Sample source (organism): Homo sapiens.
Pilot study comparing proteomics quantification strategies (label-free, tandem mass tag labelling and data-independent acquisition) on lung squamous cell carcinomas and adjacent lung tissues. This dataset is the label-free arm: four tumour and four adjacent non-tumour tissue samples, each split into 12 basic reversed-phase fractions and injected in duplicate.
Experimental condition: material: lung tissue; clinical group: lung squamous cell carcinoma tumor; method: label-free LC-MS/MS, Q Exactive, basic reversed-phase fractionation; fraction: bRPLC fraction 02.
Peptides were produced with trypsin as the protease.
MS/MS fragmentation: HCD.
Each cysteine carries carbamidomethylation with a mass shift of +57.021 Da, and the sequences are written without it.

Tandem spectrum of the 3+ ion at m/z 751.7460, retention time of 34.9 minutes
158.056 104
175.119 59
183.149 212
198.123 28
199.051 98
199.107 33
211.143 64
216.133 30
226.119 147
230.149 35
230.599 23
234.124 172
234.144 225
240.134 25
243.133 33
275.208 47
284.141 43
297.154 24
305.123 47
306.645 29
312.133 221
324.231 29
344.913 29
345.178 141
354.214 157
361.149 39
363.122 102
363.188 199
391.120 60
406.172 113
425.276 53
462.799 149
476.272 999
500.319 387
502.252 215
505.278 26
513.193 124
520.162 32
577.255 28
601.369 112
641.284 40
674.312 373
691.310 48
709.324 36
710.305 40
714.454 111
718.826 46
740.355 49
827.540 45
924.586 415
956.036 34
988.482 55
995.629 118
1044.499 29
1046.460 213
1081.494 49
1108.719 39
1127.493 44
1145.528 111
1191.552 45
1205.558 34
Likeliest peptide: [+43.0058]-NFTKPQDGDVIAPLITPQKK - almost certain, 99%
Chemical formula: C101H165N27O31
Intensity explained: 36%
Source protein: Deoxynucleoside triphosphate triphosphohydrolase SAMHD1 (SAMHD1, Q9Y3Z3)
Taxon: Homo sapiens
Precursor neutral mass: 2252.216 Da
Residues whose order the peaks leave open: K4-D9, P17-Q18
Peaks accounted for: b1 at 158.056; y2 at 275.208; b2 at 305.123; internal PLI at 324.231; internal KPQ at 354.214; b3 at 406.172; internal PLIT at 425.276; y8++ at 462.799; y4 at 500.319; internal PQDGD at 513.193; y5 at 601.369; y6 at 714.454; y7 at 827.540; y8 at 924.586; y9 at 995.629; b9 at 1046.460; y10 at 1108.719; b10 at 1145.528